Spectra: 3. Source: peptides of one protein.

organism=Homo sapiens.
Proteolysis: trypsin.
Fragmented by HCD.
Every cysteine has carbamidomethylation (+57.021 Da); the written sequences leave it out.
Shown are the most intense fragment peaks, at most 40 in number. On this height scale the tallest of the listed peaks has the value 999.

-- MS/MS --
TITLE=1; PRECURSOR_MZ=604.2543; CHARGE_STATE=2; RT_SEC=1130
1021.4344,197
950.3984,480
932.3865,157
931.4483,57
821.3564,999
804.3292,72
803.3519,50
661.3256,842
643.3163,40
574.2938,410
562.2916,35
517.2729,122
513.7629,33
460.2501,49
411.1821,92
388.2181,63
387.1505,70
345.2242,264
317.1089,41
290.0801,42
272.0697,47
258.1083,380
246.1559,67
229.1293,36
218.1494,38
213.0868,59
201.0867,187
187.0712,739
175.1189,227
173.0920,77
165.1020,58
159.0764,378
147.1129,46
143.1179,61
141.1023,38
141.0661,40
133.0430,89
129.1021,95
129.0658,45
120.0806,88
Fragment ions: 133.0430 (imm(C(cam))), 159.0764 (a2+), 173.0920 (internal-AQ(deam)-CO), 175.1189 (y1+), 187.0712 (b2+), 201.0867 (internal-AQ(deam)), 229.1293 (y2-NH3+), 246.1559 (y2+), 258.1083 (b3+), 290.0801 (internal-Q(deam)C), 317.1089 (internal-SGGD), 345.2242 (y3+), 387.1505 (b4+), 411.1821 (y8++), 460.2501 (y4+), 517.2729 (y5+), 574.2938 (y6+), 643.3163 (y7-H2O+), 661.3256 (y7+), 803.3519 (y8-H2O+), 804.3292 (y8-NH3+), 821.3564 (y8+), 932.3865 (y9-H2O+), 950.3984 (y9+), 1021.4344 (y10+)
ID: DAAQ(deam)CSGGDVAR 0.99

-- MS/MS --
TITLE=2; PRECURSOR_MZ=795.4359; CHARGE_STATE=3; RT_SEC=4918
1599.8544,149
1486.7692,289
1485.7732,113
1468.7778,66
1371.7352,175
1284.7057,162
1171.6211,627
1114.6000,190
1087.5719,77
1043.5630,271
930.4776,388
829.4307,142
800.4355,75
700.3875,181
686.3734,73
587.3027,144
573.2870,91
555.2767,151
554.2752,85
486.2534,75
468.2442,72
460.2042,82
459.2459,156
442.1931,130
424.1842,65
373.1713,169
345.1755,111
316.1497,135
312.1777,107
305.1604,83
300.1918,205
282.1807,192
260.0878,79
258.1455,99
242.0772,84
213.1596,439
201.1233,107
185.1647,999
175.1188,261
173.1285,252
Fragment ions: 173.1285 (internal-SL-CO), 175.1188 (y1+), 185.1647 (a2+), 201.1233 (internal-SL), 213.1596 (b2+), 242.0772 (internal-DSG-H2O), 258.1455 (internal-SGL), 260.0878 (internal-DSG), 282.1807 (b3-H2O+), 300.1918 (b3+), 312.1777 (y2+), 316.1497 (internal-SLD), 373.1713 (internal-LDSG), 459.2459 (y3+), 587.3027 (y4+), 686.3734 (y12++), 700.3875 (y5+), 829.4307 (y6+), 930.4776 (y7+), 1043.5630 (y8+), 1114.6000 (y9+), 1171.6211 (y10+), 1284.7057 (y11+), 1371.7352 (y12+), 1486.7692 (y13+), 1599.8544 (y14+)
ID: LVSLDSGLLN(deam)SLGALTELQFHR 0.90 / LVSLDSGLLNSLGALTELQFHR isolated at M+1 0.05
Either deamidation, or the instrument picked a heavier isotope.

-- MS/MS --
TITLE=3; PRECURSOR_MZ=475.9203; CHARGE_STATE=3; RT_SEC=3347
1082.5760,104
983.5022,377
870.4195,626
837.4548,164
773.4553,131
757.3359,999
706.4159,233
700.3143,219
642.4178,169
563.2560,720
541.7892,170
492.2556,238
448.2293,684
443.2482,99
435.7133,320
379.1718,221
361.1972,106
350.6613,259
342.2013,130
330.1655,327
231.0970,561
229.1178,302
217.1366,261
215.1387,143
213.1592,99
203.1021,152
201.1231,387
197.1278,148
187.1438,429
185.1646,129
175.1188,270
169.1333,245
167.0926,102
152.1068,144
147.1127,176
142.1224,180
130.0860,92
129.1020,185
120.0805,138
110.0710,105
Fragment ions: 110.0710 (imm(H)), 175.1188 (y1+), 185.1646 (internal-VL-CO), 187.1438 (a2+), 197.1278 (b2-H2O+), 201.1231 (internal-EV-CO), 203.1021 (internal-TE-CO), 213.1592 (internal-VL), 215.1387 (b2+), 229.1178 (internal-EV), 231.0970 (internal-TE), 330.1655 (internal-TEV), 342.2013 (internal-EVL), 350.6613 (y5++), 361.1972 (y2+), 379.1718 (y6++), 435.7133 (y7++), 443.2482 (b4+), 448.2293 (y3+), 492.2556 (y8++), 541.7892 (y9++), 563.2560 (y4+), 700.3143 (y5+), 757.3359 (y6+), 870.4195 (y7+), 983.5022 (y8+), 1082.5760 (y9+)
ID: LTEVLLGHN(deam)SWR 0.99

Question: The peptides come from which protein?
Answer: Platelet glycoprotein V (GP5, P40197).

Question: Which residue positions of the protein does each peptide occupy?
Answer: DAAQCSGGDVAR (31-42), LVSLDSGLLNSLGALTELQFHR (206-227), LTEVLLGHNSWR (413-424).

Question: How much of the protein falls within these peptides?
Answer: 46/560 residues (8%).